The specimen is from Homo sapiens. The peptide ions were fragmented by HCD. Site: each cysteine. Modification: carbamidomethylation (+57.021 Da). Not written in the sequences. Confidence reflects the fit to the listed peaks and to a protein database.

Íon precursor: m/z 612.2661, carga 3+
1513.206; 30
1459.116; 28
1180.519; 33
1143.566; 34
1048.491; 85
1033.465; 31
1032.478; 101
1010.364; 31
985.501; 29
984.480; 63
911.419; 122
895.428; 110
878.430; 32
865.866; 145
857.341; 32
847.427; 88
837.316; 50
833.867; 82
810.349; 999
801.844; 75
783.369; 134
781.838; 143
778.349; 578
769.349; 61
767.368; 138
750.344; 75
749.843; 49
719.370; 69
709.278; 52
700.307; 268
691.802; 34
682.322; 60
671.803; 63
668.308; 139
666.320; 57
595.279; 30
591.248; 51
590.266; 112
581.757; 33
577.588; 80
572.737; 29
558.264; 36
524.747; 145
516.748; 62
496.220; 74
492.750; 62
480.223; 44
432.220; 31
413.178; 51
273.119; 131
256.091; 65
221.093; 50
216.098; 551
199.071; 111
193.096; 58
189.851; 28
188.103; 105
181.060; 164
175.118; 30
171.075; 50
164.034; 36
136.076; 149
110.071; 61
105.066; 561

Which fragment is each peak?
m/z 110.071: imm(H)
m/z 136.076: imm(Y)
m/z 175.118: y(1)
m/z 188.103: a(2)
m/z 193.096: GY-28 internal
m/z 199.071: b(2)-17
m/z 216.098: b(2)
m/z 221.093: GY internal
m/z 256.091: b(3)-17
m/z 273.119: b(3)
m/z 432.220: y(4)-64
m/z 492.750: y(9)-64^2
m/z 496.220: y(4)
m/z 524.747: y(9)^2
m/z 558.264: y(10)-64^2
m/z 581.757: y(10)-17^2
m/z 590.266: y(10)^2
m/z 595.279: y(5)
m/z 668.308: y(12)-64^2
m/z 671.803: y(11)^2
m/z 682.322: y(6)
m/z 691.802: y(12)-17^2
m/z 700.307: y(12)^2
m/z 719.370: y(7)-64
m/z 749.843: y(13)-64^2
m/z 750.344: y(13)-64^2 iso1
m/z 778.349: y(14)-64^2
m/z 781.838: y(13)^2
m/z 783.369: y(7)
m/z 801.844: y(14)-17^2
m/z 810.349: y(14)^2
m/z 847.427: y(8)-64
m/z 865.866: y(15)-17^2
m/z 911.419: y(8)
m/z 984.480: y(9)-64
m/z 1048.491: y(9)

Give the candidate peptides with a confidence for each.
SQGYGYMHQTSVSSM(ox)R, 85%; alternatively SQGYGYM(ox)HQTSVSSMR, 15%
Positional isomers that this scan does not fully resolve.

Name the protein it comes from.
Nebulette (NEBL, O76041), residues 933 to 948.

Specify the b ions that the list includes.
b2 and b3.

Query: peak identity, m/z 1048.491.
The m/z 1048.491 peak is y(9), meaning the last 9 residues (HQTSVSSMR), charge 1+.

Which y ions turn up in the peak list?
y1, y4, y5, y6, y7, y8, y9, y10, y11, y12, y13 and y14.